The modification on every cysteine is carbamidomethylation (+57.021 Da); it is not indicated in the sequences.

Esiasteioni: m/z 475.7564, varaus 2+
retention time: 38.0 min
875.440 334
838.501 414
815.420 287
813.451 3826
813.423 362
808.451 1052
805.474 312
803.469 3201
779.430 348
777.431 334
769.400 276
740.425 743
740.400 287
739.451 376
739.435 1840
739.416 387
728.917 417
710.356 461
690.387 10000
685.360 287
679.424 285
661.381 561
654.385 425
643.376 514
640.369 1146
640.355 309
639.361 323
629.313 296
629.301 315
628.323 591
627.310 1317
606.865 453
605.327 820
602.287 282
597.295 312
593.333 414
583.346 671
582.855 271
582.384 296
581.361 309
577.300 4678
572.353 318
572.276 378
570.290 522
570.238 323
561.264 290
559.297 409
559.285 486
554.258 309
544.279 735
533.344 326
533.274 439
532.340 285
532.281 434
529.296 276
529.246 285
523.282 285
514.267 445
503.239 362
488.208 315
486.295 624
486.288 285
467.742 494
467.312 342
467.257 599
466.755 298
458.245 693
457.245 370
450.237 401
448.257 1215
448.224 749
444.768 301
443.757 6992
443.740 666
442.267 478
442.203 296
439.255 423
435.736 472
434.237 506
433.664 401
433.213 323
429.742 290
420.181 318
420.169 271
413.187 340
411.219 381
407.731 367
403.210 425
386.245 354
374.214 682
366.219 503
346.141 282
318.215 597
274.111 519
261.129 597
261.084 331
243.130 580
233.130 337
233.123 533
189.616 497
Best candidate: M[Oxidation]IIEMGLK (strong)
Monoisotopic mass: 949.4977 Da | Precursor error: +0.6 ppm | Matched intensity: 40% | Bonds covered: 4 of 7 | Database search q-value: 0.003 | Neutral mass: 949.498 Da | Order not shown by the fragments: M5-K8
Interpreted peaks: a2 233.130, b2 261.129, b3 374.214, b4-CH4SO 439.255, prec-CH4SO^2+ 443.757, y4 448.257, prec-H2O^2+ 466.755, y5-H2O 559.285, y5 577.300, y6 690.387, b7-CH4SO 740.400, y7 803.469

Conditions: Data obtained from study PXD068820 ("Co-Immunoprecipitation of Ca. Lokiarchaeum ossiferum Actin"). The sample was prepared from Candidatus Lokiarchaeum ossiferum. Sample conditions: material: formaldehyde-crosslinked cell lysate; treatment: anti-Lokiactin antibody pull-down; extract: immunoprecipitation, on-bead digest. For digestion, trypsin was used. Measurements were performed with timsTOF HT as the instrument.